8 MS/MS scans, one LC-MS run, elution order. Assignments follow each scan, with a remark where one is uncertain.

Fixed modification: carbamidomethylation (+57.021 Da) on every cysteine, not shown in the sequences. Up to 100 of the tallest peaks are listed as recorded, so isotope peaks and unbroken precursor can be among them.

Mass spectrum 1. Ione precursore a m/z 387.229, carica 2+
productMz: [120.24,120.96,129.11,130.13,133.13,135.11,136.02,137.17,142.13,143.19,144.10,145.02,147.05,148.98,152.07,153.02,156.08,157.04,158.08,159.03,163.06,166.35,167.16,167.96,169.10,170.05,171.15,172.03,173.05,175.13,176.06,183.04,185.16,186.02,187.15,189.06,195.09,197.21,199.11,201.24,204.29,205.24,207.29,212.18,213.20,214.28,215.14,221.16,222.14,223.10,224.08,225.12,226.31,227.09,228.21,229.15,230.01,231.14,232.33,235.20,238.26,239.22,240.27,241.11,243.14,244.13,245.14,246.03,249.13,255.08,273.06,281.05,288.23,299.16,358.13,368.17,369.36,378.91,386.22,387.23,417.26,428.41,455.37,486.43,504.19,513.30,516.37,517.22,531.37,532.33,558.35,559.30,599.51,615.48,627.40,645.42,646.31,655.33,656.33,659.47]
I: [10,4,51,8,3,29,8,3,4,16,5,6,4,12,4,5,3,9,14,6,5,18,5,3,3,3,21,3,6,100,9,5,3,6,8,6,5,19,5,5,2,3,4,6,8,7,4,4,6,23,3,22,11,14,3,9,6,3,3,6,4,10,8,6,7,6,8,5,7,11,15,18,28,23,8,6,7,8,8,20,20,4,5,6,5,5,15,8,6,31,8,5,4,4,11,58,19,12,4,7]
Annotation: none
Sequence: not identified

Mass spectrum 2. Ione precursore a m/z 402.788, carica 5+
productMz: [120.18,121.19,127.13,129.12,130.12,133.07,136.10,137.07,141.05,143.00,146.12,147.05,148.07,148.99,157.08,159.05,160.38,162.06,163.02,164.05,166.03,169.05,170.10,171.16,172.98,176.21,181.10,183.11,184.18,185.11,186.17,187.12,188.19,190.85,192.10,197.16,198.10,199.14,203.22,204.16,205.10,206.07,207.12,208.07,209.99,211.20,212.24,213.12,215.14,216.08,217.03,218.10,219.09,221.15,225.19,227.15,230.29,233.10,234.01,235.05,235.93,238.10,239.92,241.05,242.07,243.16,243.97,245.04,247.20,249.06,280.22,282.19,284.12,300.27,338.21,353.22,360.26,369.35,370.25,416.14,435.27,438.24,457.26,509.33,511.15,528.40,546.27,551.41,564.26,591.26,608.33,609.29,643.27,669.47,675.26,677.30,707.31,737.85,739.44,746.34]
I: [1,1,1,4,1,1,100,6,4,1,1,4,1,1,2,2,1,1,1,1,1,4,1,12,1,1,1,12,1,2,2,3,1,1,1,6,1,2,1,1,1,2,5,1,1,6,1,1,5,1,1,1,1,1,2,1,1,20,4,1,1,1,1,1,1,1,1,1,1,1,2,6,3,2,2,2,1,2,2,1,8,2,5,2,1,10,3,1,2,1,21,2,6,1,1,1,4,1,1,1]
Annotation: none
Sequence: unknown

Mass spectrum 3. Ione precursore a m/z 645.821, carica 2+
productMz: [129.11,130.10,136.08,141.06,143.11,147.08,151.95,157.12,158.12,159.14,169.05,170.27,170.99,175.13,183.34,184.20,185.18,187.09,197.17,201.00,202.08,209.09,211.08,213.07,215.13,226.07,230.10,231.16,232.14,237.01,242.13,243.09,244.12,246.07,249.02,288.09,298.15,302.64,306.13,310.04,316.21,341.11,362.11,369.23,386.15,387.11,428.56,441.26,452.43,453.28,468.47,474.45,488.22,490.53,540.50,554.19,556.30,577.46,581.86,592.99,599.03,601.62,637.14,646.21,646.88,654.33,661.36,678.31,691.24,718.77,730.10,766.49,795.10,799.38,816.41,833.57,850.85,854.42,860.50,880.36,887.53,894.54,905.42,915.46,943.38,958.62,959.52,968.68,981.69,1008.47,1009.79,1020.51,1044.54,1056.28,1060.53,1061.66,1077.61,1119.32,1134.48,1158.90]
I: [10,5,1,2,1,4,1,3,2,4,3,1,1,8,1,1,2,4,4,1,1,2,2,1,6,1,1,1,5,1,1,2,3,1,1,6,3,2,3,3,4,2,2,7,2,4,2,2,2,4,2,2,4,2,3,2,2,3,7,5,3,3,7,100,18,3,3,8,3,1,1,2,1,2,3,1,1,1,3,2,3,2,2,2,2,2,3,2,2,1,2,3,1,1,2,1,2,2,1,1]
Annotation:
- y1 +R, 175.13
- y4 +PQR, 556.30
- y6 +YN, 833.57
- y8²⁺ +AA, 488.22
- b2 +EW, 316.21
- b3 +A, 387.11
- y1-H2O, 157.12
- b2-H2O, 298.15
- b3-H2O, 369.23
- b8-NH3, 943.38
- a2, 288.09
- parent-H2O²⁺, 637.14
- imm. Y, 136.08
- imm. W, 159.14
Sequence: EWAAYNPQRR
Reliability: 80%

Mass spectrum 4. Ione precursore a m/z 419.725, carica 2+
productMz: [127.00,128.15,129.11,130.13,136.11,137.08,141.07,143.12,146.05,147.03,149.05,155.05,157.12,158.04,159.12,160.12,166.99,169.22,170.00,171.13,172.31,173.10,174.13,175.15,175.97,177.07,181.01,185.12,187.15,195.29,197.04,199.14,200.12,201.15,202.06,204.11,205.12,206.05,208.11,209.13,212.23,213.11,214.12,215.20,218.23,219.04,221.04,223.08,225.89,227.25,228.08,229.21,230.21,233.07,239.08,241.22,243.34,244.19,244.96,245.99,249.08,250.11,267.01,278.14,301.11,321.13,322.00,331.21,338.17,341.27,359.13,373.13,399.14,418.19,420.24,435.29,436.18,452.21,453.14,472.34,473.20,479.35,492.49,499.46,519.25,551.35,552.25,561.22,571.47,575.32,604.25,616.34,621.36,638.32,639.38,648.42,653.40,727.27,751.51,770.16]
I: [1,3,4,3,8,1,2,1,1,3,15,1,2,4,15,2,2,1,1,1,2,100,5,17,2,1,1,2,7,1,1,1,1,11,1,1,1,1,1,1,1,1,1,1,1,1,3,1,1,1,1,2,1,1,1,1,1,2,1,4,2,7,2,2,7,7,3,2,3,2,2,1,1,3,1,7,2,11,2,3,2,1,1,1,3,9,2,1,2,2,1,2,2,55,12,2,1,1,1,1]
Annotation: none
Sequence: unidentified

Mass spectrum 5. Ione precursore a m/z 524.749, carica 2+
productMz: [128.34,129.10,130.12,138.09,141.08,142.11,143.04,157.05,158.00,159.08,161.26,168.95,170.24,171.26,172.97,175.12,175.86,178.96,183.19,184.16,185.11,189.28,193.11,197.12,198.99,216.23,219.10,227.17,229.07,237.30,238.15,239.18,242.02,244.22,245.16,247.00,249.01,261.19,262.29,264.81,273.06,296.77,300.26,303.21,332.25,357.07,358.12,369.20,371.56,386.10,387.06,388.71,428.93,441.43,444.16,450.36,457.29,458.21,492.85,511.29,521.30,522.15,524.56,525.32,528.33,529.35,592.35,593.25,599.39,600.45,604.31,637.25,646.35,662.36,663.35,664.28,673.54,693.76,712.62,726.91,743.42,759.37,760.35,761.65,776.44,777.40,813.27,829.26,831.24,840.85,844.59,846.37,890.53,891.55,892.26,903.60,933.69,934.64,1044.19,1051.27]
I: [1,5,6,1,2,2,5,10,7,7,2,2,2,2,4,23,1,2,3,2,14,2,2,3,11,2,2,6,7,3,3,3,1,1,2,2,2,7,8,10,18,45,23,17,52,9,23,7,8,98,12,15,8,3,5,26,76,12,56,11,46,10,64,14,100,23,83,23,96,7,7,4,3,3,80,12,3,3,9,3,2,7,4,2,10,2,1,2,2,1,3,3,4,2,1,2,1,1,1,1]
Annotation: none
Sequence: not identified

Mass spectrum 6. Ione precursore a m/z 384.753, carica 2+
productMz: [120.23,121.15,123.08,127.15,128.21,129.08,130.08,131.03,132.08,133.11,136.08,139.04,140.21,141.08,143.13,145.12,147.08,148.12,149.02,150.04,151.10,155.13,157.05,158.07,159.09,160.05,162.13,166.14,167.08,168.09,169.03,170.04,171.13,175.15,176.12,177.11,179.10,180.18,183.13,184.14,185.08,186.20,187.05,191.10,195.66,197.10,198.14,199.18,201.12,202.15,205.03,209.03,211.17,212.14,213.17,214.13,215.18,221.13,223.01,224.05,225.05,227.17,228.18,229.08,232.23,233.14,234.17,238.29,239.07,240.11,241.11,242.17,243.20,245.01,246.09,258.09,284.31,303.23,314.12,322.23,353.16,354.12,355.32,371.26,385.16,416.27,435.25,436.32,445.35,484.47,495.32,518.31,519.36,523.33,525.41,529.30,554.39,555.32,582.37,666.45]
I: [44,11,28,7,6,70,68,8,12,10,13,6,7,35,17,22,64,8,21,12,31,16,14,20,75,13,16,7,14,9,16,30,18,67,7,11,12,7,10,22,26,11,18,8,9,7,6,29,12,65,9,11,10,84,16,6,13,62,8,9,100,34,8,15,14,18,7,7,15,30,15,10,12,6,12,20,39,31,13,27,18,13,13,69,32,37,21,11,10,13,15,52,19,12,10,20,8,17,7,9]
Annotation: none
Sequence: unknown

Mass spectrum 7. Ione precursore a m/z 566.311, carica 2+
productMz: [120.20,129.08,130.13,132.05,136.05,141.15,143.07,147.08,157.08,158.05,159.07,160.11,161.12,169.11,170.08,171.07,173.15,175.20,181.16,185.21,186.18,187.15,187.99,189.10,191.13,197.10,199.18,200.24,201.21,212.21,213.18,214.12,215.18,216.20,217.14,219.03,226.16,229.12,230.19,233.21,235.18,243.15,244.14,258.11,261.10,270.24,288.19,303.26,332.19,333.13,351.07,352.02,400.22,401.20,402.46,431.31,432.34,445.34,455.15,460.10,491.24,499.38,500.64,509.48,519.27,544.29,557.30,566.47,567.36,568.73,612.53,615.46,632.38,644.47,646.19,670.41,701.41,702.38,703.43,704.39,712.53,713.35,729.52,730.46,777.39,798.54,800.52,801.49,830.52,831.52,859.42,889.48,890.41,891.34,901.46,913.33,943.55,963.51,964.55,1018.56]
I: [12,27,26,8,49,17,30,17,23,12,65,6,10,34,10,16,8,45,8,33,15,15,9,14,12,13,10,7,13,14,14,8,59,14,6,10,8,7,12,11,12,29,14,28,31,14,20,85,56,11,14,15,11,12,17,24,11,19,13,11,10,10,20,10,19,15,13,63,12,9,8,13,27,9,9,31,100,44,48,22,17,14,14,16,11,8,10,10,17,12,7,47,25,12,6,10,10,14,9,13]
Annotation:
- y1 +R, 175.20
- y2 +K, 303.26
- y4 +TD, 519.27
- y5 +L, 632.38
- y6 +A, 703.43
- y7 +W, 889.48
- y8 +E, 1018.56
- b2 +IE, 243.15
- y1-H2O, 157.08
- y3-H2O, 400.22
- a2, 215.18
- a3 or y3-NH3, 401.20
- parent-H2O²⁺, 557.30
- imm. W, 159.07
- y6 13C, 704.39
- y7 13C, 890.41
Sequence: IEWALTDKR
Reliability: 95%

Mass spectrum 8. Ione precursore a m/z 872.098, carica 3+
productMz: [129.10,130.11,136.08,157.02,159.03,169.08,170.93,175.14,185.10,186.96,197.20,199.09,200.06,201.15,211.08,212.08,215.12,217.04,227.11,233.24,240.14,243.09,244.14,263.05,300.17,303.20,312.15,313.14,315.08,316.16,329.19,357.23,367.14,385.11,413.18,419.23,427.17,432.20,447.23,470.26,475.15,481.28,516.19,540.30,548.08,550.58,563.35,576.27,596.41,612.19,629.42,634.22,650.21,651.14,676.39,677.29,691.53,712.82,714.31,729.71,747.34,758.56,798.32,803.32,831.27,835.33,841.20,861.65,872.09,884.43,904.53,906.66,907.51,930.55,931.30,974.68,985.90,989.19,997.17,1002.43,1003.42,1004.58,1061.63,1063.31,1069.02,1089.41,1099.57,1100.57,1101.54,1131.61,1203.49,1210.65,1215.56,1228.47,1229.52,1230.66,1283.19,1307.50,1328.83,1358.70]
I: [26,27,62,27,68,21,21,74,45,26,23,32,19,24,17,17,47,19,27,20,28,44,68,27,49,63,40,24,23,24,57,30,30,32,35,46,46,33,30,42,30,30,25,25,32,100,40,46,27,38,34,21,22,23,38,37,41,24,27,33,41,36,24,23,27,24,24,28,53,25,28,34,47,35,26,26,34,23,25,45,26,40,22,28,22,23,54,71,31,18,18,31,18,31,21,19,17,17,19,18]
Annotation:
- y2 +PK, 244.14
- y4 +PE, 470.26
- y8, 930.55
- y11 +EWL, 1358.70
- y15²⁺, 906.66
- y17²⁺ +SA, 985.90
- b5, 516.19
- b8 +ESA, 803.32
- y1-H2O, 129.10
- y1-NH3, 130.11
- y2-NH3, 227.11
- b11-H2O²⁺, 563.35
- b7-H2O or y6-NH3, 714.31
- imm. W, 159.03
Sequence: SQGNEESAQVLLEWLQANFPEPK
Reliability: 90%

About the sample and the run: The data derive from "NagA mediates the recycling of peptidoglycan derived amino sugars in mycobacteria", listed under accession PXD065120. Sample: Mycolicibacterium smegmatis. The protease used was trypsin. Data were collected on Orbitrap Fusion. Fragment m/z values are accurate only to about 0.5.